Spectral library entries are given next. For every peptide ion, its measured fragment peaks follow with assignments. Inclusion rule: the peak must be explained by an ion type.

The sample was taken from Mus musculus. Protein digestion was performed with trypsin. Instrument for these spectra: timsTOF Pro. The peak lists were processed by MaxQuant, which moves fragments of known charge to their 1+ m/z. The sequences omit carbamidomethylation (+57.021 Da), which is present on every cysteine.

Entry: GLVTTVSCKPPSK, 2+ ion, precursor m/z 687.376
331.201 <0.10> y(3)
371.232 <0.12> b(4)
428.245 <1.00> y(4)
454.266 <0.14> b(5)-H2O
513.773 <0.14> b(10)-NH3(2+)
522.281 <0.13> b(10)(2+)
553.338 <0.25> b(6)-H2O
602.325 <0.16> y(11)(2+)
716.380 <0.53> y(6)
803.415 <0.62> y(7)
902.472 <0.41> y(8)
1003.527 <0.41> y(9)
1104.567 <0.66> y(10)
1203.623 <0.10> y(11)
Conf.: 0.99

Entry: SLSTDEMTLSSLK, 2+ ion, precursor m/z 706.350
270.145 <0.09> b(3)-H2O
329.216 <0.14> y(3)-H2O
434.257 <0.44> y(4)
547.347 <0.47> y(5)
648.387 <0.88> y(6)
764.306 <0.12> b(7)
779.436 <0.21> y(7)
865.368 <0.08> b(8)
908.478 <0.15> y(8)
960.424 <0.22> b(9)-H2O
1023.499 <0.78> y(9)
1065.470 <0.10> b(10)
1124.546 <0.73> y(10)
1193.552 <0.07> y(11)-H2O
1211.574 <1.00> y(11)
Conf.: 0.99